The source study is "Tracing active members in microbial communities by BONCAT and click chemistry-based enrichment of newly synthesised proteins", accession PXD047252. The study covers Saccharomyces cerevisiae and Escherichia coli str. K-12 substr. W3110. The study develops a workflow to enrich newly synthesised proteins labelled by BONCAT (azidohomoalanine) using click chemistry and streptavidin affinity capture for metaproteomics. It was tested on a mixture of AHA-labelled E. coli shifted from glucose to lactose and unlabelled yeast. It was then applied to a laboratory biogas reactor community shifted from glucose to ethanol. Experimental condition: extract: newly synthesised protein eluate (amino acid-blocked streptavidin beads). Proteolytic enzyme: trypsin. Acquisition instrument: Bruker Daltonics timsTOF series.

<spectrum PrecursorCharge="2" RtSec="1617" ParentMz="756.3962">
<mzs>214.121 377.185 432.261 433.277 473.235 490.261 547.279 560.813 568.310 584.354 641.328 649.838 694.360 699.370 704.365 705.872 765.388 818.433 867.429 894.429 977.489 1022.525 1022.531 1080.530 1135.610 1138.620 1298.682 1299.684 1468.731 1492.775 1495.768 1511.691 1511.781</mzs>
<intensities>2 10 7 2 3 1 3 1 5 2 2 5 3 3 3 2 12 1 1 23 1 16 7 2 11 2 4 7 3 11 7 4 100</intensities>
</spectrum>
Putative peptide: NVYIKEAFDTGVR
ID confidence: 99%
Error: -0.1 ppm
Matched intensity: 80%
Bond coverage: 9 of 12
Source protein: Tryptophanase (tnaA, Q8XB34)
Position in protein: 152-164
Organism: Escherichia coli
Observed mass: 1510.778 Da
What each peak is: b2 at 214.12; b3 at 377.19; y4 at 432.26; b4-17 at 473.24; b4 at 490.26; y5 at 547.28; y10(2+) at 568.31; y11-17(2+) at 641.33; y11(2+) at 649.84; y6 at 694.36; y12(2+) at 699.37; y7 at 765.39; b7 at 818.43; y8 at 894.43; y9 at 1022.53; b9 at 1080.53; y10 at 1135.61; y11 at 1298.68; p at 1511.78